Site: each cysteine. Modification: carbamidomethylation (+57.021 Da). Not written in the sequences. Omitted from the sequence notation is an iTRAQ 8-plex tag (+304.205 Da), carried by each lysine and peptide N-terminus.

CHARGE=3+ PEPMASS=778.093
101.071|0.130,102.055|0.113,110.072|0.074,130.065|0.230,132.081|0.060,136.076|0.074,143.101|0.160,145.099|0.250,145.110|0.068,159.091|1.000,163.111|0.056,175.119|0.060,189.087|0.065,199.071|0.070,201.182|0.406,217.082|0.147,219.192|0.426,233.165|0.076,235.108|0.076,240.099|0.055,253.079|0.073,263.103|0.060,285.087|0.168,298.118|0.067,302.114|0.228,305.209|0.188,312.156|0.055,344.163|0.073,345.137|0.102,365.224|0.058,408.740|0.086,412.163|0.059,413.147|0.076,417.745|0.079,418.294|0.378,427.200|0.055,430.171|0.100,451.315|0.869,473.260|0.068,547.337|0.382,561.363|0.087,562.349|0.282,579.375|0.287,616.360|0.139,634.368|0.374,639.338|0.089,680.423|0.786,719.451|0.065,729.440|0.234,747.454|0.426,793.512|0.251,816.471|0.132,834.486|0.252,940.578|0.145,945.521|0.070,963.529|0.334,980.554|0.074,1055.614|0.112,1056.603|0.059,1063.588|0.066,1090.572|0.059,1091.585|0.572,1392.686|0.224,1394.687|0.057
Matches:
1. LESISEQWDFLTQK | 99%
Modified residues: only the fixed ones
Elemental formula: C92[13C]14H166N24[15N]2O32
Calculated monoisotopic mass: 2331.2572 Da
Intensity explained: 72%
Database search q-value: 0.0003
Taxon: Penaeus vannamei
Order not shown by the fragments: none
Peak labels:
101.071|0.130 imm(Q),102.055|0.113 imm(E),110.072|0.074 ?,130.065|0.230 ?,132.081|0.060 ?,136.076|0.074 ?,143.101|0.160 ?,145.099|0.250 ?,145.110|0.068 ?,159.091|1.000 imm(W),163.111|0.056 ?,175.119|0.060 ?,189.087|0.065 internal ES-CO,199.071|0.070 internal ES-H2O,201.182|0.406 ?,217.082|0.147 internal ES,219.192|0.426 ?,233.165|0.076 ?,235.108|0.076 internal DF-CO,240.099|0.055 ?,253.079|0.073 ?,263.103|0.060 internal DF,285.087|0.168 ?,298.118|0.067 ?,302.114|0.228 internal WD,305.209|0.188 whole tag,312.156|0.055 ?,344.163|0.073 ?,345.137|0.102 internal SEQ,365.224|0.058 ?,408.740|0.086 ?,412.163|0.059 ?,413.147|0.076 ?,417.745|0.079 ?,418.294|0.378 b1,427.200|0.055 ?,430.171|0.100 internal QWD,451.315|0.869 y1,473.260|0.068 ?,547.337|0.382 b2,561.363|0.087 y2-H2O,562.349|0.282 y2-NH3,579.375|0.287 y2,616.360|0.139 b3-H2O,634.368|0.374 b3,639.338|0.089 ?,680.423|0.786 y3,719.451|0.065 ?,729.440|0.234 b4-H2O,747.454|0.426 b4,793.512|0.251 y4,816.471|0.132 b5-H2O,834.486|0.252 b5,940.578|0.145 y5,945.521|0.070 b6-H2O,963.529|0.334 b6,980.554|0.074 ?,1055.614|0.112 y6,1056.603|0.059 ?,1063.588|0.066 a7,1090.572|0.059 ?,1091.585|0.572 b7,1392.686|0.224 b9,1394.687|0.057 ?

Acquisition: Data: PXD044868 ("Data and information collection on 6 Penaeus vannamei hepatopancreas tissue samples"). Sample organism: Penaeus vannamei. Experimental condition: material: hepatopancreas; treatment: white spot syndrome virus infection; time: 12 h post infection. Proteins were digested with trypsin. Note that the instrument was Q Exactive HF.